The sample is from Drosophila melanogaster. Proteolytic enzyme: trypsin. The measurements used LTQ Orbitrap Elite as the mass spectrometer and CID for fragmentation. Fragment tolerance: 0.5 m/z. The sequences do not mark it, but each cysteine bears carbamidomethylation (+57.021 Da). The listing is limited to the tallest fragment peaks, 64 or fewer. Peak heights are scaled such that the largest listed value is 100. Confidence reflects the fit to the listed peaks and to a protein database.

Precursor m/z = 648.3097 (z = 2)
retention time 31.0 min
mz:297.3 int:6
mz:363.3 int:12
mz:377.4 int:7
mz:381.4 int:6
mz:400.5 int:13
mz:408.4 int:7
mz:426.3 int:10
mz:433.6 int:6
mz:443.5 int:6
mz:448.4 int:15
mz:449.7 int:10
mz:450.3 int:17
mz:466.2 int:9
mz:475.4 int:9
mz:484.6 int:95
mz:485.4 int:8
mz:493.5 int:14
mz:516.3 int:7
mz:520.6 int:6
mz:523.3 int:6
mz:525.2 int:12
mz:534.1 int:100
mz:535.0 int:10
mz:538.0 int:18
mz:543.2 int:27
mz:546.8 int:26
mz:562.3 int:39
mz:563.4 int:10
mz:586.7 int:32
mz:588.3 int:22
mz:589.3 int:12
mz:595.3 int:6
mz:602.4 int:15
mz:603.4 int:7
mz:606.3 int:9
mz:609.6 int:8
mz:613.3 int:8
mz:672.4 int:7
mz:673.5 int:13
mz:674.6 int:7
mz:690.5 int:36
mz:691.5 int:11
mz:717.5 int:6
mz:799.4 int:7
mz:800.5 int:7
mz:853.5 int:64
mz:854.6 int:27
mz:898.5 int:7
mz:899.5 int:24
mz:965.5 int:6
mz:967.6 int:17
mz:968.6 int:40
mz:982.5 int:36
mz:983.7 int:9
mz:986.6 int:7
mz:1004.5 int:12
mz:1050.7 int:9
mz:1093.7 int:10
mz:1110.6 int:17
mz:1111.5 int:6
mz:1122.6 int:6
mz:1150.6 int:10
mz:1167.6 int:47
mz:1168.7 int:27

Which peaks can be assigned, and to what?
377.4 y3 | 448.4 y4 | 562.3 y5 | 690.5 y6 | 853.5 y7 | 982.5 y8 | 1110.6 y9 | 1167.6 y10 | 443.5 b4 | 606.3 b5 | 1050.7 b9 | 672.4 y6-H2O | 965.5 y8-NH3 | 1150.6 y10-NH3 | 297.3 b3-NH3 | 426.3 b4-NH3 | 588.3 b5-H2O | 717.5 b6-NH3 | 563.4 y5 M+1 | 691.5 y6 M+1 | 854.6 y7 M+1 | 983.7 y8 M+1 | 1111.5 y9 M+1 | 1168.7 y10 M+1

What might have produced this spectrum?
KGQEYQNAMAR
Estimated confidence: very strong

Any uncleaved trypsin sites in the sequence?
The peptide has 1, after K1.